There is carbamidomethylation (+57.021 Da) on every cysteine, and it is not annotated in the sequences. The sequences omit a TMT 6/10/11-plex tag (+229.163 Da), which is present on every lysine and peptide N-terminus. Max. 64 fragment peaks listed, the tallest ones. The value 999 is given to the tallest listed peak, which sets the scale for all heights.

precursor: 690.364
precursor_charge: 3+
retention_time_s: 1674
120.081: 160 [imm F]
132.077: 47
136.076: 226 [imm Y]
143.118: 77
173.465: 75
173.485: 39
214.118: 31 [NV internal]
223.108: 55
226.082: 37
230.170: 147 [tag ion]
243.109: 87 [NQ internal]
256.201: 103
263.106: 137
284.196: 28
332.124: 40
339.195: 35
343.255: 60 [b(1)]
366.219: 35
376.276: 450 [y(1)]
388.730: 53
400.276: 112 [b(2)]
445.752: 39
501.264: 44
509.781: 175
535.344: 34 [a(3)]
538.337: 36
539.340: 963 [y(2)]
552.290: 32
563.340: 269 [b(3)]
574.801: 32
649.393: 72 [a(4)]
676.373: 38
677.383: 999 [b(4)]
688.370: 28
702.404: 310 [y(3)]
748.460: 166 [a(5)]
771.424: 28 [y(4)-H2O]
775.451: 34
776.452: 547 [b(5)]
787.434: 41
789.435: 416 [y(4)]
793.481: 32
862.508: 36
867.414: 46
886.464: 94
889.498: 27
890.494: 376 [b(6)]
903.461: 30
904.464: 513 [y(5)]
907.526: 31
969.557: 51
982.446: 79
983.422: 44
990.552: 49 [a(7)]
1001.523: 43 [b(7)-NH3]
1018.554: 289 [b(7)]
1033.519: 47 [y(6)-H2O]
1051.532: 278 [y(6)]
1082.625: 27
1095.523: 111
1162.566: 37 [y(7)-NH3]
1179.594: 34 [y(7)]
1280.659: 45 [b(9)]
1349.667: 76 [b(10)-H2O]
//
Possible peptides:
- LGYNVNQFDSYYK, probability 0.99
PTMs: only the fixed ones
Molecular formula: C91[13C]8H143N19[15N]2O27
Matched intensity: 79%
Protein match: Uncharacterized protein (CHLRE_06g278212v5, A0A2K3DP61)
Residues: 664-676
Neutral mass: 2068.070 Da
Order not fixed by the main ion series: none

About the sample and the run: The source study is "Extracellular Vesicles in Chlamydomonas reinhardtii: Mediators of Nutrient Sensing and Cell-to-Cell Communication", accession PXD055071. Biological source: Chlamydomonas reinhardtii. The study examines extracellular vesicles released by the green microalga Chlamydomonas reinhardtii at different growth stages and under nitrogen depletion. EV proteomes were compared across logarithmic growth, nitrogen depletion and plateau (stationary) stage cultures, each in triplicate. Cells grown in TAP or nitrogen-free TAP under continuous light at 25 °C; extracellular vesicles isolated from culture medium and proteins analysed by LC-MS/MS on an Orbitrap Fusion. Sample details: material: extracellular vesicles from culture medium. enzyme=trypsin. Fragmentation: HCD; instrument: Orbitrap Fusion.